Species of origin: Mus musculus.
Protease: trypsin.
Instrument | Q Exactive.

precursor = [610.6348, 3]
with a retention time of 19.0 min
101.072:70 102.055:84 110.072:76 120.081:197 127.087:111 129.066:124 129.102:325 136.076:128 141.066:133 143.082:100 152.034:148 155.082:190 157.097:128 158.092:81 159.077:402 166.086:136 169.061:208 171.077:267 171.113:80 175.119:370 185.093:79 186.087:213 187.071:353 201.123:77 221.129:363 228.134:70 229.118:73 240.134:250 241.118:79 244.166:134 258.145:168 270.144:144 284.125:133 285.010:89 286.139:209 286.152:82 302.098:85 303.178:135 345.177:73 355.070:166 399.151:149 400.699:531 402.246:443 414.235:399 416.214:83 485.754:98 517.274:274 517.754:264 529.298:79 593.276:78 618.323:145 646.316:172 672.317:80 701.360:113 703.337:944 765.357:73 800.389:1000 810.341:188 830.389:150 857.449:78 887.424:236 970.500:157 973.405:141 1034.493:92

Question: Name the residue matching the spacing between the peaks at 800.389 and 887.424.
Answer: Delta = 87.035; match: serine (S) (residue mass 87.032).

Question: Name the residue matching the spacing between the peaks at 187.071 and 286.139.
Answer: The separation is 99.068, consistent with valine (V) at residue mass 99.068.

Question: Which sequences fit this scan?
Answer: {"DAVEKESALSPGEDVQR": "99%"}

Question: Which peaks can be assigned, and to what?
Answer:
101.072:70 [imm. Q] 102.055:84 [imm. E] 110.072:76 [none] 120.081:197 [none] 127.087:111 [PG-CO internal] 129.066:124 [none] 129.102:325 [none] 136.076:128 [none] 141.066:133 [none] 143.082:100 [none] 152.034:148 [none] 155.082:190 [PG internal] 157.097:128 [SP-CO internal] 158.092:81 [y1-NH3] 159.077:402 [a2] 166.086:136 [none] 169.061:208 [b2-H2O] 171.077:267 [none] 171.113:80 [AV internal] 175.119:370 [y1] 185.093:79 [SP internal] 186.087:213 [none] 187.071:353 [b2] 201.123:77 [LS internal] 221.129:363 [none] 228.134:70 [VQ internal] 229.118:73 [VE internal] 240.134:250 [none] 241.118:79 [none] 244.166:134 [none] 258.145:168 [a3] 270.144:144 [none] 284.125:133 [PGE internal] 285.010:89 [none] 286.139:209 [b3] 286.152:82 [y2-NH3] 302.098:85 [GED internal] 303.178:135 [y2] 345.177:73 [KES internal] 355.070:166 [none] 399.151:149 [PGED internal] 400.699:531 [y7++] 402.246:443 [y3] 414.235:399 [none] 416.214:83 [KESA internal] 485.754:98 [none] 517.274:274 [y4] 517.754:264 [none] 529.298:79 [none] 593.276:78 [none] 618.323:145 [none] 646.316:172 [y5] 672.317:80 [b6] 701.360:113 [none] 703.337:944 [y6] 765.357:73 [none] 800.389:1000 [y7] 810.341:188 [none] 830.389:150 [b8] 857.449:78 [none] 887.424:236 [y8] 970.500:157 [none] 973.405:141 [none] 1034.493:92 [none]

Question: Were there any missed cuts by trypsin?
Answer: 1 (after K5).

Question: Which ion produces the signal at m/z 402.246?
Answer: The peak at m/z 402.246 comes from y3, that is, the last 3 residues (VQR), charge 1+.

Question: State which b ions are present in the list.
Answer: b2, b3, b6 and b8.

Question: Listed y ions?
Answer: y1, y2, y3, y4, y5, y6, y7 and y8.